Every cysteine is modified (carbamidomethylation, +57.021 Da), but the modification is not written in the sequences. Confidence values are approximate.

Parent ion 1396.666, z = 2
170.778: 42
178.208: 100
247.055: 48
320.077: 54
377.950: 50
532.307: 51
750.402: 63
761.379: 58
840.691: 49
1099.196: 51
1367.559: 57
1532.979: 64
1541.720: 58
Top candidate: TILENIM(ox)VSYAGGDSFGFLGGDVNATK 0.60
Fragment ions: y5 = 532.31; y8 = 761.38; y16 = 1541.72

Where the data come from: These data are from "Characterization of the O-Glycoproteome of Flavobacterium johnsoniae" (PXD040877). Sample species: Flavobacterium johnsoniae UW101. Conditions of this sample: strain: UW101; material: soluble fraction; extract: SDS-PAGE gel bands, trypsin digest. Digest: trypsin. Instrument of acquisition: Orbitrap Fusion Lumos.